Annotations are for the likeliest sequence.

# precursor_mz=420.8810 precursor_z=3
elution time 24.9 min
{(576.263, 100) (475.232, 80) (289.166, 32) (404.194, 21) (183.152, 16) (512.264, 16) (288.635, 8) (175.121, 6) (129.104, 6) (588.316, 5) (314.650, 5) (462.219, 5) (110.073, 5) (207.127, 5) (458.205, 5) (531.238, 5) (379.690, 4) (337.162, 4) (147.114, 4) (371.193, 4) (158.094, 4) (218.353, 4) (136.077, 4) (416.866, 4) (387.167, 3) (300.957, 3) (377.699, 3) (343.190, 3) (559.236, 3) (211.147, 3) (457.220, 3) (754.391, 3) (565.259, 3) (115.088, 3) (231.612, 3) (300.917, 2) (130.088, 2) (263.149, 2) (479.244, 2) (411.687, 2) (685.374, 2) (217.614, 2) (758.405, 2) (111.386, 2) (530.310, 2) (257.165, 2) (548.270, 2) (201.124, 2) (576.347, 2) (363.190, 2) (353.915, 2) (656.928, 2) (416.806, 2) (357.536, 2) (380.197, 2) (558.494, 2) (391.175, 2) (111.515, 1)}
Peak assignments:
m/z 158.094: y1-NH3
m/z 175.121: y1
m/z 183.152: internal-PI-CO
m/z 211.147: internal-PI
m/z 231.612: b4^2
m/z 288.635: b5^2
m/z 289.166: y3
m/z 337.162: b6^2
m/z 343.190: y7^2
m/z 387.167: y4-NH3
m/z 404.194: y4
m/z 458.205: y5-NH3
m/z 462.219: b4
m/z 475.232: y5
m/z 479.244: y10^2
m/z 512.264: b5-CH4SO
m/z 548.270: a5
m/z 559.236: b5-NH3
m/z 576.263: b5
m/z 588.316: y6
m/z 685.374: y7
ID: RM[+15.9949]SANPIAN[+0.9840]GGR (confidence 0.99)
Modifications: oxidation on M2 and deamidation on N9
Chemical formula: C49H85N19O18S
Monoisotopic mass: 1259.6041 Da
Intensity explained: 76%
Neutral mass: 1259.621 Da
Stretches of unproven order: R1-M2, S3-A4

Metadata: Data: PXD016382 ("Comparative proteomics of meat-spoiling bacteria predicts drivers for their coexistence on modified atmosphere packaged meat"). Sample details: material: bacterial cells; medium: meat simulation medium; time: exponential growth phase. Digestion: trypsin. These are HCD spectra acquired on Q Exactive HF-X.